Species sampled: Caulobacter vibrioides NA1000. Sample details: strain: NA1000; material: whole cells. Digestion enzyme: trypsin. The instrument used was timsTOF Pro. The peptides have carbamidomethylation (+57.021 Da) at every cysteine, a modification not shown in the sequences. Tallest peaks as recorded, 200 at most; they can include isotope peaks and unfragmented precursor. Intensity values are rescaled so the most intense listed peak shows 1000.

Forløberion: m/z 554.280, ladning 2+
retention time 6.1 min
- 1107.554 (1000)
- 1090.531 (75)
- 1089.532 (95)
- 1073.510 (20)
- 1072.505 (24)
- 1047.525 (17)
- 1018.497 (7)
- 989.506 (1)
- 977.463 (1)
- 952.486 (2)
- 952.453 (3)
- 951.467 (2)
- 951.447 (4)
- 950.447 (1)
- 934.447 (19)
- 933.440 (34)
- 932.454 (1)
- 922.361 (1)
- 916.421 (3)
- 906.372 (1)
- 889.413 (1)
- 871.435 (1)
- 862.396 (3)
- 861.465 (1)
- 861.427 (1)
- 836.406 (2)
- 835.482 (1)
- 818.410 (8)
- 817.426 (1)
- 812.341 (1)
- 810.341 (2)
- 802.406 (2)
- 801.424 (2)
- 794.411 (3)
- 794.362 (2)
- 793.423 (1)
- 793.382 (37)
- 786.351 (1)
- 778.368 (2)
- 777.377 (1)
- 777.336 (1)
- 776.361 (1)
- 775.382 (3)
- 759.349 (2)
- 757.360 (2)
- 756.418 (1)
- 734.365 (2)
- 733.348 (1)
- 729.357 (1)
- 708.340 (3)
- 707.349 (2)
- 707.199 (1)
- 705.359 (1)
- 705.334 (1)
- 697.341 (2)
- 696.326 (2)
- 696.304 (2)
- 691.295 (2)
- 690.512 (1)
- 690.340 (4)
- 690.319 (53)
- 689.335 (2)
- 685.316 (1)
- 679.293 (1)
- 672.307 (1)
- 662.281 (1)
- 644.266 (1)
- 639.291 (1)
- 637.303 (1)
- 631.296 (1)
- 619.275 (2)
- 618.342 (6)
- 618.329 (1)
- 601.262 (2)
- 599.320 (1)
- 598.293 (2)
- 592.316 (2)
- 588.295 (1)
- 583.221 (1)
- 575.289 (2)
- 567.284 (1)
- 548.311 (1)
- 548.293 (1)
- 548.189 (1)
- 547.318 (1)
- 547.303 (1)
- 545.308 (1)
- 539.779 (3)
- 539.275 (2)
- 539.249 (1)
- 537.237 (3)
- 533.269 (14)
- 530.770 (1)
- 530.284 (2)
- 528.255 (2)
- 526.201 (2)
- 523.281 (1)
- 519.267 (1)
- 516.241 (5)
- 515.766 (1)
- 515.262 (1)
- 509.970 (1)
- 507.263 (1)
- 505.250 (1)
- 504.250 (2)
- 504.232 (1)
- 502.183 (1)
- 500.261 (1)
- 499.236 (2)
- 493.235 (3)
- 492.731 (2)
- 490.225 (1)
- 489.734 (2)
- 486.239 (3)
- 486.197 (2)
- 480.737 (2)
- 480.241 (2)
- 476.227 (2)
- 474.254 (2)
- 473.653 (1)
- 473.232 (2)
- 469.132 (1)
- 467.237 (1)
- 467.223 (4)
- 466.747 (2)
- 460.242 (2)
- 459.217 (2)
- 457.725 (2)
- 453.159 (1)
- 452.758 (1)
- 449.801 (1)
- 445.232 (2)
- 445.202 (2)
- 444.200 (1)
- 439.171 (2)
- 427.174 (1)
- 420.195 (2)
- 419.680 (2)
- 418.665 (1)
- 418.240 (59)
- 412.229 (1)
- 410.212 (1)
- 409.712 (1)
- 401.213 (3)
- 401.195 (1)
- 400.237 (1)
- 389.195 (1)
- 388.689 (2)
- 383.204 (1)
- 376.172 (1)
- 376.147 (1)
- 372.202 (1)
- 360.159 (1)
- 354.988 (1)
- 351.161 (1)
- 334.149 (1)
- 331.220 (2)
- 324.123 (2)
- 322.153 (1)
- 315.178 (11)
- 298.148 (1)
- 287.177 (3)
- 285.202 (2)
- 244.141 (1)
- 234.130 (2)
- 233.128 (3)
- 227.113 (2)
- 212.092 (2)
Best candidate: ASRPYDKDR
Probability correct: 99%
Not ruled out: none found
Elemental formula: C46H74N16O16
Theoretical neutral mass: 1106.5469 Da
Species: Caulobacter vibrioides
Stretches of unproven order: A1-R3
Annotated peaks:
* 1107.554 = parent
* 418.240 = y(3)
* 690.319 = b(6)
* 793.382 = y(6)
* 933.440 = b(8)
* 934.447 = b(8) isotope
* 533.269 = y(4)
* 315.178 = b(3)
* 818.410 = b(7)
* 1018.497 = y(8)-H2O
* 516.241 = y(4)-NH3
* 467.223 = b(8) 2+
* 401.213 = y(3)-NH3
* 916.421 = b(8)-NH3
* 575.289 = b(5)
* 696.326 = y(5)
* 412.229 = b(4)
* 401.195 = b(7)-NH3 2+
* 298.148 = b(3)-NH3
* 776.361 = y(6)-NH3
* 409.712 = b(7) 2+
* 932.454 = y(7)-NH3
* 672.307 = b(6)-H2O